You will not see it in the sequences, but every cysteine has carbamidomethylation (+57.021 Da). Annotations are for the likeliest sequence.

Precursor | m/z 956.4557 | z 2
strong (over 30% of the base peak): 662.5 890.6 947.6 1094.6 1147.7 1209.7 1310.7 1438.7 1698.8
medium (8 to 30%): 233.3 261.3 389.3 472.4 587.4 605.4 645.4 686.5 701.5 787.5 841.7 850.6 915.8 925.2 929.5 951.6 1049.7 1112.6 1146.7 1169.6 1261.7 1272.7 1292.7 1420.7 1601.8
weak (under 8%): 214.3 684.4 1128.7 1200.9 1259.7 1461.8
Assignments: 662.5 is y6, 890.6 is y8 +PM, 1094.6 is y10 +FG, 1209.7 is y11 +D, 605.4 is y11 2+, 1310.7 is y12 +T, 1438.7 is y13 +Q, 1601.8 is y14 +Y, 1698.8 is y15 +P, 214.3 is b2 +VN, 1461.8 is b14, 645.4 is y6-NH3, 1292.7 is y12-H2O, 1420.7 is y13-H2O, 686.5 is b6-NH3
Match: VNPYQTDFGPMPGGIYR (0.99)
Theoretical neutral mass: 1910.8985 Da
Intensity explained: 57%
Backbone bonds with an ion: 9 of 16
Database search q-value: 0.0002
Neutral mass: 1910.897 Da

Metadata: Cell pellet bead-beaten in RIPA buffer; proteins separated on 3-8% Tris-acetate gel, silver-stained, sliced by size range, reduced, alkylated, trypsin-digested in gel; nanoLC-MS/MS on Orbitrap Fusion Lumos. Recorded for this sample: run type: fraction series; organism: Candidatus Nanohaloarchaeum antarcticus with Halorubrum lacusprofundi (enrichment co-culture); material: cells (whole cell protein extract); extract: SDS-PAGE gel slice, in-gel trypsin digest; fraction: gel slice below 52 kDa. Cleaved with trypsin. Run on Orbitrap Fusion Lumos. Fragment masses are of low resolution, good to about 0.5 m/z.